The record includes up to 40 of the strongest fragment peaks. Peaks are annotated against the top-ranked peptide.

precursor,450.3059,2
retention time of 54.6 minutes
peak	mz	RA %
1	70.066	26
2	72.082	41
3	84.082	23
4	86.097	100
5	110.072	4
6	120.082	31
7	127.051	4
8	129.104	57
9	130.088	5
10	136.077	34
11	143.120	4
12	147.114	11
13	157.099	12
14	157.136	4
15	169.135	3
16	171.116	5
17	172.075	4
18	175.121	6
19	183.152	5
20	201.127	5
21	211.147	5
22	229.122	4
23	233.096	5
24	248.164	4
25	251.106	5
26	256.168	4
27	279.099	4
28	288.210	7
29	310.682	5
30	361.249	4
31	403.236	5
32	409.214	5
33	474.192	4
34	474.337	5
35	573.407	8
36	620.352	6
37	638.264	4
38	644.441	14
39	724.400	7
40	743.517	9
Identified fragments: {"y1": 147.11, "y2": 248.16, "y3": 361.25, "y4": 474.34, "y5": 573.41, "y6": 644.44, "y7": 743.52, "b2": 157.10, "b3": 256.17, "y1-NH3": 130.09, "a2": 129.10, "internal VA-CO": 143.12, "internal VA": 171.12, "Imm-V": 72.08, "Imm-K-NH3": 84.08, "Imm-L/I": 86.10}
First choice: GVVAVLLTK - 0.99
Precursor mass error: +13.4 ppm | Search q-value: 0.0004 | Protein: Fatty acid synthase (FASN, P49327) | Observed mass: 898.597 Da | Cleavage: one end was not made by the enzyme | Stretches of unproven order: G1-V2

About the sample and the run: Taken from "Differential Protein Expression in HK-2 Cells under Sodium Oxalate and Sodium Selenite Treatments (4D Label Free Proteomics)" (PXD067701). Organism(s): Homo sapiens. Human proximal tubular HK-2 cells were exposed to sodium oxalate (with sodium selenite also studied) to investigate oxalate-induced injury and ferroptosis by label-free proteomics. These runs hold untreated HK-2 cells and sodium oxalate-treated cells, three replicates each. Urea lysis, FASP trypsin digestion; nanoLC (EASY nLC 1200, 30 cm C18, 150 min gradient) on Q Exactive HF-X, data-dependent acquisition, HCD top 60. Conditions of this sample: strain: HK-2; material: cells; treatment: sodium oxalate. Enzyme used for proteolysis: trypsin. Precursor fragmentation: HCD.